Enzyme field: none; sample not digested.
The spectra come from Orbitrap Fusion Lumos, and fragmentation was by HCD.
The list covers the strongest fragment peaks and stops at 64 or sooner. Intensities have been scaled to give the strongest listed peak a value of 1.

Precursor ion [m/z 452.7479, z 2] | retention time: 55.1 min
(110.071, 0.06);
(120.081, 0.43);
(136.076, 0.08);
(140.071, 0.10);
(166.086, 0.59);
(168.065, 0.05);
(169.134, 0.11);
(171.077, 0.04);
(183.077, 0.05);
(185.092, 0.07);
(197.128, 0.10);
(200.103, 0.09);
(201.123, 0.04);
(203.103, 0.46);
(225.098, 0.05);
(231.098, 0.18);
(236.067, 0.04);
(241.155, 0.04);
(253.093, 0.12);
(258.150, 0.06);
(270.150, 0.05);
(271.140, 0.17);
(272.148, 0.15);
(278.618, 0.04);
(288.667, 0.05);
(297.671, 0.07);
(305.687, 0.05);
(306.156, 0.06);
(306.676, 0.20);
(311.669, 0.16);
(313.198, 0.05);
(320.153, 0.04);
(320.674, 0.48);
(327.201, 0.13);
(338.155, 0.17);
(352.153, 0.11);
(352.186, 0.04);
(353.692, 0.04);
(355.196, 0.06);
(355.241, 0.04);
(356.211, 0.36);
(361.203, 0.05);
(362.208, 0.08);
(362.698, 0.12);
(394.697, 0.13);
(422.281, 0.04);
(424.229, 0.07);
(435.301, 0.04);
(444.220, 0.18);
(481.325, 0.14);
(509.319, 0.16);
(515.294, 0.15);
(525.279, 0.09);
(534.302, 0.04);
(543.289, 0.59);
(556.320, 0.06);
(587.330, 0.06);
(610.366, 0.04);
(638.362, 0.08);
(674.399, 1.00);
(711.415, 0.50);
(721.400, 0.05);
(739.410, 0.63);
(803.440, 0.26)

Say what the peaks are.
{"166.086": "y1 +F", "362.208": "y3 +PV", "674.399": "y6 +GRV", "803.440": "y7 +E", "231.098": "b2 +TE", "444.220": "b4 +GR", "543.289": "b5 +V", "272.148": "b5^2+", "320.674": "b6^2+ +P", "739.410": "b7 +V", "525.279": "b5-H2O", "311.669": "b6-H2O^2+", "721.400": "b7-H2O", "361.203": "b7-H2O^2+", "203.103": "a2", "515.294": "a5", "711.415": "a7", "169.134": "int VP-CO", "197.128": "int VP", "313.198": "int GRV", "120.081": "immonium F"}

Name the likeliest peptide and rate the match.
1. TEGRVPVF, near certain

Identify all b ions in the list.
b2, b4, b5, b6 and b7.

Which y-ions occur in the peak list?
y1, y3, y6 and y7.

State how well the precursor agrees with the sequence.
Against the calculated m/z of 452.7480, the error is -0.2 ppm.

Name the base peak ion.
m/z 674.399 is identified as y6, representing the last 6 residues (GRVPVF), charge 1+.